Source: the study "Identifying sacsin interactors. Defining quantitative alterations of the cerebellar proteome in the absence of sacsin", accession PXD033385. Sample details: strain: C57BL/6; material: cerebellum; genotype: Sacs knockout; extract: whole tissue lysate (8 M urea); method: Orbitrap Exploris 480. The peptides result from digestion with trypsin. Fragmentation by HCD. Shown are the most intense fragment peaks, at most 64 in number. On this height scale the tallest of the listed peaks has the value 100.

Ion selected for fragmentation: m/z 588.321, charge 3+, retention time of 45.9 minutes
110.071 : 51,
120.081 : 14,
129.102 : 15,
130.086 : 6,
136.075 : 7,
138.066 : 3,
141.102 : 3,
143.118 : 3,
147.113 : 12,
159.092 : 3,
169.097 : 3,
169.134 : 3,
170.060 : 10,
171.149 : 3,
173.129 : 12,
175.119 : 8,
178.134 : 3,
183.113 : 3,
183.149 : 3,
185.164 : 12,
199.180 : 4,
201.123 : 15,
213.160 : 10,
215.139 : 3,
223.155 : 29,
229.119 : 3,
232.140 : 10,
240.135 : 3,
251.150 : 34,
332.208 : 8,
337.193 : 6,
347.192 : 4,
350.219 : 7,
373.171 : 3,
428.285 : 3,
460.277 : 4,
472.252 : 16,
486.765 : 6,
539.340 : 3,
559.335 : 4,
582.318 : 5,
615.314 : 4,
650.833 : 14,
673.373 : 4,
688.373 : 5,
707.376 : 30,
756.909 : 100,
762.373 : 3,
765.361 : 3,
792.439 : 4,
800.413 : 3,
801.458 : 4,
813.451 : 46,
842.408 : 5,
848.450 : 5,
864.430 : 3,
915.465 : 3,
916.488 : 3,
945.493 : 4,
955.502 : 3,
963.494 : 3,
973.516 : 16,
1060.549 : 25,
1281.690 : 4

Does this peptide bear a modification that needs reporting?
None to report.

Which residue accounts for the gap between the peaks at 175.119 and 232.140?
Gap 57.021: glycine (G), residue mass 57.021.

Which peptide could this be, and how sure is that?
HLVIAQELADRVGEGR
P(correct): 0.99
Other candidates: none

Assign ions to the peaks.
756.909 -> y14++; 110.071 -> Imm-H; 813.451 -> y15++; 251.150 -> b2+; 707.376 -> y13++; 223.155 -> a2+; 650.833 -> y12++; 185.164 -> internal-LV-CO; 232.140 -> y2+; 213.160 -> internal-LV; 175.119 -> y1+; 332.208 -> b3-H2O+; 350.219 -> b3+; 337.193 -> y6++; 486.765 -> y9++; 582.318 -> precursor-H2O+++; 842.408 -> y8-NH3+; 615.314 -> y11++; 673.373 -> y6+; 955.502 -> y9-NH3+
Looks chimeric with: ISGDLEVLAEK, 2+, precursor 587.32. Ions: 147.113 -> y1+; 201.123 -> b2+; 347.192 -> y3+; 373.171 -> b4+; 460.277 -> y4+; 973.516 -> y9+; 1060.549 -> y10+